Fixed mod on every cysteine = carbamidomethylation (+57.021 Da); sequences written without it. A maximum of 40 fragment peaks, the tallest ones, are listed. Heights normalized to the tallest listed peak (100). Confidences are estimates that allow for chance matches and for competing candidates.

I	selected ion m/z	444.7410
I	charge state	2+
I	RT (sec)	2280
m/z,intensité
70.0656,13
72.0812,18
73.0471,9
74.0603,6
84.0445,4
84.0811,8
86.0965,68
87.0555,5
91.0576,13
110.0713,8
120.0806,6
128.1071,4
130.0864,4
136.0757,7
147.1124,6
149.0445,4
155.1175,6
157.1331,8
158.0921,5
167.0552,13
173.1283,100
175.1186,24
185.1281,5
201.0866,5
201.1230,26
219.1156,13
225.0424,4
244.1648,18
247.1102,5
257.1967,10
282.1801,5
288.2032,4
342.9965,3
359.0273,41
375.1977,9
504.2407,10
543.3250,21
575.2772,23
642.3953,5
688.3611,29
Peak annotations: {"y1": 175.1186, "y3": 375.1977, "y4": 504.2407, "y5": 575.2772, "y6": 688.3611, "b2": 201.1230, "y1-NH3": 158.0921, "a2": 173.1283, "int. LA-CO": 157.1331, "int. LA": 185.1281, "int. AE": 201.0866, "imm(E-H2O)": 84.0445, "imm(L/I)": 86.0965}
Proposed sequence: SILAEAER
Match probability: 0.99
Molecular formula: C37H65N11O14
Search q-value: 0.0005

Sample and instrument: Origin (species): Schistosoma mansoni. Experimental condition: material: male head; time: adult, 45 days after mouse infection; sex: male. Protease: trypsin.